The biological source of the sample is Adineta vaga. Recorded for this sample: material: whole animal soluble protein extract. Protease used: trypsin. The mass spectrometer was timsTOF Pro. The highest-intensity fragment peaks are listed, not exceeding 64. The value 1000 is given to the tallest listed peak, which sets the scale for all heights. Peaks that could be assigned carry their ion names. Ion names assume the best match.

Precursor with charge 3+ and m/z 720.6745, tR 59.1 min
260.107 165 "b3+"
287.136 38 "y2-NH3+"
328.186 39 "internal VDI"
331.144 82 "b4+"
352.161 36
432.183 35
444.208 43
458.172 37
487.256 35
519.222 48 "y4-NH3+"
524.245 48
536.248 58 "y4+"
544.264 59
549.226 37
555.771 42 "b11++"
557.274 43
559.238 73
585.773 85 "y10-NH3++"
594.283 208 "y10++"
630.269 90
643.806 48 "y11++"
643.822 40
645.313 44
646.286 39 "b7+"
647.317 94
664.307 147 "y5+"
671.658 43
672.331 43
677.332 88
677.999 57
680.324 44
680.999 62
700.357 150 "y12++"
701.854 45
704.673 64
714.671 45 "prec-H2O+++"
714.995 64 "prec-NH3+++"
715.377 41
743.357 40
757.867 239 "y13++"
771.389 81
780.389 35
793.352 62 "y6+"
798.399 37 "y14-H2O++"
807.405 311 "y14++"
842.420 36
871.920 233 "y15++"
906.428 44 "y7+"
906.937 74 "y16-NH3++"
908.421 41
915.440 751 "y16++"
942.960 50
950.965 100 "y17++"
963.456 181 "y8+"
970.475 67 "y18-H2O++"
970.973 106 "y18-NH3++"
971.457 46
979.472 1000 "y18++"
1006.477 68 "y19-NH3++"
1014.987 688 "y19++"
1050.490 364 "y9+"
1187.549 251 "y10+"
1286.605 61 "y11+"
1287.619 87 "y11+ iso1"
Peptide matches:
* MAGASEVDIVHSGLEQTMER	confident
Modifications: none
Molecular formula: C88H146N26O33S2
Calculated monoisotopic mass: 2158.9987 Da
Bonds covered: 16 of 19
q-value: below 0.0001
Stretches of unproven order: T17-R20